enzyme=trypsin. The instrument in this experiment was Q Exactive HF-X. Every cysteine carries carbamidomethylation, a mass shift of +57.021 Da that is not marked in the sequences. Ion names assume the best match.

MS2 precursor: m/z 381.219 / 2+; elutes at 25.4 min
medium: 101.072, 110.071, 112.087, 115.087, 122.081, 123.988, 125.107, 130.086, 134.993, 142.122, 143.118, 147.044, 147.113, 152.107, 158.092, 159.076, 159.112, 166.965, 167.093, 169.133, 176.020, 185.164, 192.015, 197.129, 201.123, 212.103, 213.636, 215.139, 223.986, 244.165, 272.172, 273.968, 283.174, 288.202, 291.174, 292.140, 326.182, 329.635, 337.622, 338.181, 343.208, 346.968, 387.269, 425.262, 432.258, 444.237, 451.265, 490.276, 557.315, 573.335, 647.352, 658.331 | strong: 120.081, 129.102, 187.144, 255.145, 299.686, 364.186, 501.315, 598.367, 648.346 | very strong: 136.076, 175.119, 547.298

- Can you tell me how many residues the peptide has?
  The peptide has 7 residues.

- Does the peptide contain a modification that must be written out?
  No modifications to list.

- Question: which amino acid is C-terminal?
  Arginine (R)

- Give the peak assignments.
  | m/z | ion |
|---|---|
| 547.298 | y5 |
| 175.119 | y1 |
| 648.346 | y6 |
| 120.081 | immonium F |
| 187.144 | a2 |
| 255.145 | y2-NH3 |
| 343.208 | y3 |
| 244.165 | a3 |
| 215.139 | b2 |
| 272.172 | y2 |
| 490.276 | y4 |
| 158.092 | y1-NH3 |
| 326.182 | y3-NH3 |
| 197.129 | b2-H2O |
| 112.087 | immonium R-NH3 |

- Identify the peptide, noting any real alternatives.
  #1 LTGFAPR | 99%

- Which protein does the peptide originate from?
  rRNA biogenesis protein RRP5 (RRP5, F4J8K6), residues 776 to 782; the same sequence is also encoded elsewhere (other genes: 4).

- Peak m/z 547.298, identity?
  The identity of the m/z 547.298 peak is y5: the last 5 residues (GFAPR), charge 1+.